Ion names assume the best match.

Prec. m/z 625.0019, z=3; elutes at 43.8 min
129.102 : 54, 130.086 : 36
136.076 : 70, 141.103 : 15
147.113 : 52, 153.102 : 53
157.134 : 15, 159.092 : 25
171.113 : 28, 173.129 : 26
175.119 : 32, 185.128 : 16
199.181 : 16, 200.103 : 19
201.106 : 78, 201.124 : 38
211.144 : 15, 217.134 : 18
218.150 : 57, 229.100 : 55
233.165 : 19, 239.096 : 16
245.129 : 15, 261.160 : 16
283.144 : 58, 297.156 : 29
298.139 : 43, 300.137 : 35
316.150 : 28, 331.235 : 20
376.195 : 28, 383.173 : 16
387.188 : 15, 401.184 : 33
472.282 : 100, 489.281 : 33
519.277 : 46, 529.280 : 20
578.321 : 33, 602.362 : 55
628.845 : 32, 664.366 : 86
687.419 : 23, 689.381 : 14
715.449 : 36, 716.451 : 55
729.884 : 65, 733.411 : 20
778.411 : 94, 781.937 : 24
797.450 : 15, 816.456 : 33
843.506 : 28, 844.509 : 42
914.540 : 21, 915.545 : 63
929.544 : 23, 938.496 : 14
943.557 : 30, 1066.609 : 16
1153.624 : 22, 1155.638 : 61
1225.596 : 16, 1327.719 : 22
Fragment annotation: [(147.113, "y1"), (218.150, "y2"), (331.235, "y3"), (943.557, "y8"), (472.282, "y8²⁺"), (1155.638, "y10"), (578.321, "y10²⁺"), (628.845, "y11²⁺"), (1327.719, "y12"), (664.366, "y12²⁺"), (729.884, "y13²⁺"), (778.411, "y14²⁺"), (519.277, "y14³⁺"), (171.113, "b2"), (129.102, "y1-H2O"), (130.086, "y1-NH3"), (201.124, "y2-NH3"), (153.102, "b2-H2O"), (300.137, "internal-PMA"), (401.184, "internal-PMAT")]
Best candidate: LGFPMATPDLRDEVLAK, probability 99%
Modifications: none
Elemental formula: C84H137N21O25S
Calculated mass: 1871.9815 Da
Error: +1.3 ppm
Explained intensity: 44%
Bond coverage: 10 of 16
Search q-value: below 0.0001
Order not shown by the fragments: L1-G2, P8-D9, L10-V14

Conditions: Enzymatic digestion was performed using trypsin. Data acquired on Q Exactive.